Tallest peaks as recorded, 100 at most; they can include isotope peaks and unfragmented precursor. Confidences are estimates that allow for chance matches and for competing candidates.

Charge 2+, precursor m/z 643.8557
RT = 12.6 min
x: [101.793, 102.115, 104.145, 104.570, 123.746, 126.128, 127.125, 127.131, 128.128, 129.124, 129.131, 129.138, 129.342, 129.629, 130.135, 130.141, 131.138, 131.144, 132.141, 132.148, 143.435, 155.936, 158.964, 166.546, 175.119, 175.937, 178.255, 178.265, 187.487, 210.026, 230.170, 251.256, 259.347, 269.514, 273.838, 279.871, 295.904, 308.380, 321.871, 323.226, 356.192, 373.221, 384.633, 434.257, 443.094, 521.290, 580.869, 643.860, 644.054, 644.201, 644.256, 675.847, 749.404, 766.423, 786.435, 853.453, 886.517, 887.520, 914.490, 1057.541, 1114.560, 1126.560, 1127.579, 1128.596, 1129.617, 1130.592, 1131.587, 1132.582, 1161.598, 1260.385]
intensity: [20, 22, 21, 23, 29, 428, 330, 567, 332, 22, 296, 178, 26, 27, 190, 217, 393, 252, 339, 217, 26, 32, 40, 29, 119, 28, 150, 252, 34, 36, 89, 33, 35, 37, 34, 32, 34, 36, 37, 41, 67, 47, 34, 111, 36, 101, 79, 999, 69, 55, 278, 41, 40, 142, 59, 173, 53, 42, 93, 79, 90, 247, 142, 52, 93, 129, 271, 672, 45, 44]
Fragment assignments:
* 175.119 = y1 +R
* 373.221 = y3 +PT
* 766.423 = y7
* 853.453 = y8 +S
* 434.257 = b1 +[TMTpro]-E
* 521.290 = b2 +S
* 786.435 = b5 +PPA
* 914.490 = b6 +Q
* 356.192 = y3-NH3
* 749.404 = y7-NH3
* 643.860 = precursor++
* 126.128 = reporter
* 127.125 = reporter
* 127.131 = reporter
* 128.128 = reporter
* 129.131 = reporter
* 129.138 = reporter
* 130.135 = reporter
* 130.141 = reporter
* 131.138 = reporter
* 131.144 = reporter
* 132.141 = reporter
* 132.148 = reporter
Best candidate: [TMTpro]-ESPPAQPTR [0.99]
Formula: C49[13C]7H92N14[15N]2O18 | Calculated mass: 1285.6951 Da | Share of listed intensity explained: 60% | Measured neutral mass: 1285.697 Da | Order taken from the database: P3-A5, P7-T8

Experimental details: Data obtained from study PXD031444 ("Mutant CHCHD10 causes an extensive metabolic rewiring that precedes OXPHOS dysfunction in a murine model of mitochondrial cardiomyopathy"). Taxonomy: Mus musculus. Digestion protease: trypsin. Recorded with HCD fragmentation (instrument: Orbitrap Fusion Lumos).